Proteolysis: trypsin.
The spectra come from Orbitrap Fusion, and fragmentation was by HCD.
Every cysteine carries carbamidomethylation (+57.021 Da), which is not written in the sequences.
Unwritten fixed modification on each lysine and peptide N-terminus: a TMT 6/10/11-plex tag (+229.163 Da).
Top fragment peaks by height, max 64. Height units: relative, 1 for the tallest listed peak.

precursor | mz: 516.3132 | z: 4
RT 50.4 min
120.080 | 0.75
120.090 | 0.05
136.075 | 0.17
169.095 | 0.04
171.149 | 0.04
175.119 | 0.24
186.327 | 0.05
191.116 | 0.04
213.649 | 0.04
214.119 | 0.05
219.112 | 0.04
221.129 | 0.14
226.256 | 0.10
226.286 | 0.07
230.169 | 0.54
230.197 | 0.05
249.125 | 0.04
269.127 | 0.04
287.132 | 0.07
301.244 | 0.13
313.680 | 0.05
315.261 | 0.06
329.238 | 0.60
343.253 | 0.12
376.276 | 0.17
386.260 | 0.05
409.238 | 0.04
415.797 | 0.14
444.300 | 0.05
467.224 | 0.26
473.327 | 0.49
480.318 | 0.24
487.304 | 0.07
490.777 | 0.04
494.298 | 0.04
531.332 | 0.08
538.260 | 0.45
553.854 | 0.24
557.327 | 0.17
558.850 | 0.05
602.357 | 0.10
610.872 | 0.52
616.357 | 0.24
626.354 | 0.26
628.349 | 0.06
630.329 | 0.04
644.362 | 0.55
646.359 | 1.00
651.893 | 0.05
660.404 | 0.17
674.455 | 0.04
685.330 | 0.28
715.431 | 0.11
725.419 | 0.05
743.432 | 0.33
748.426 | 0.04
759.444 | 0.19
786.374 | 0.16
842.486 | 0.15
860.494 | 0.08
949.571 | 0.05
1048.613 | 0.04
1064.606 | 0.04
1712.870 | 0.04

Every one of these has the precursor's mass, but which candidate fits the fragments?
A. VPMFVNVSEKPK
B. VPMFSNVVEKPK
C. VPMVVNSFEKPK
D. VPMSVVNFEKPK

The peptide is VPMSVVNFEKPK (D). The matched b and y ions number 6 for A, 6 for B, 7 for C and 11 for D.

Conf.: secure
Peak assignments:
| m/z | ion |
|---|---|
| 120.080 | imm F |
| 214.119 | internal VN |
| 230.169 | tag ion |
| 301.244 | a1 |
| 329.238 | b1 |
| 376.276 | y1 |
| 415.797 | y3^2+ |
| 473.327 | y2 |
| 480.318 | y4^2+ |
| 487.304 | internal EK |
| 553.854 | y5^2+ |
| 557.327 | b3 |
| 602.357 | y6-NH3^2+ |
| 610.872 | y6^2+ |
| 626.354 | b4-H2O |
| 644.362 | b4 |
| 651.893 | y7-NH3^2+ |
| 660.404 | y7^2+ |
| 715.431 | a5 |
| 725.419 | b5-H2O |
| 743.432 | b5 |